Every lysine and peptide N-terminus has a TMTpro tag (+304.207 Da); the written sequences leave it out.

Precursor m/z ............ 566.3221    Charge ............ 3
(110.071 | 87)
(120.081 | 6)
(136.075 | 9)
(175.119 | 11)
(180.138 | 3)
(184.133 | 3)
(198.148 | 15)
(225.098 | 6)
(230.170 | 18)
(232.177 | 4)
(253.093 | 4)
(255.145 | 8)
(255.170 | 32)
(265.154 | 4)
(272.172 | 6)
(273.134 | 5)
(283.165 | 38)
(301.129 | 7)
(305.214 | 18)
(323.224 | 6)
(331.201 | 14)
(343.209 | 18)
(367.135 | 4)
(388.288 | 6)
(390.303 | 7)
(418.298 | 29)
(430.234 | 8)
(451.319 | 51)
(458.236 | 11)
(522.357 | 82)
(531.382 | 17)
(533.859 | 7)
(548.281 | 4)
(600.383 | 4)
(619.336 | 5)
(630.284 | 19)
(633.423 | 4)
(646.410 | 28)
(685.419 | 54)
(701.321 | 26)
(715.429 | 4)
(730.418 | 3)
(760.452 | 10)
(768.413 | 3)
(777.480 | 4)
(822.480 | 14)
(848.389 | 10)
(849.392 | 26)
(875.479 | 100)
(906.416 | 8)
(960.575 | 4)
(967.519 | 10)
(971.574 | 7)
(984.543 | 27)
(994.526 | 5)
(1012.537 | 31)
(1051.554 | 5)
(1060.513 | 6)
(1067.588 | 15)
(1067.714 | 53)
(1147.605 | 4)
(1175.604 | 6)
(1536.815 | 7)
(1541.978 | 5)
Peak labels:
- y1 +K, 451.32
- y2 +A, 522.36
- y3 +Y, 685.42
- y4 +H, 822.48
- y6 +ND, 1051.55
- b1 +L, 418.30
- b2 +I, 531.38
- b3 +D, 646.41
- b4 +N, 760.45
- b5 +D, 875.48
- b6 +H, 1012.54
- b7 +Y, 1175.60
- b6-H2O, 994.53
- a1, 390.30
- a6, 984.54
- a7, 1147.61
- int DH-CO, 225.10
- int DH, 253.09
- int HY-CO, 273.13
- int HY, 301.13
- int NDH, 367.14
- immonium H, 110.07
- immonium Y, 136.08
- intact tag, 305.21
Candidate peptides:
1. LIDNDHYAK | confident, 99%
Modified residues: only the fixed ones
Elemental formula: C64[13C]14H123N15[15N]4O22
Theoretical neutral mass: 1695.9441 Da
Mass error: +0.2 ppm
Cleavages seen: 8 of 8
Observed mass: 1695.944 Da

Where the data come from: Taxon: Mus musculus. The sample: strain: C57BL/6J; genotype: wild type; mixed in run: ages 6, 15, 24 and 30 months. Protease for the digest: trypsin. Data acquired on Orbitrap Fusion Lumos.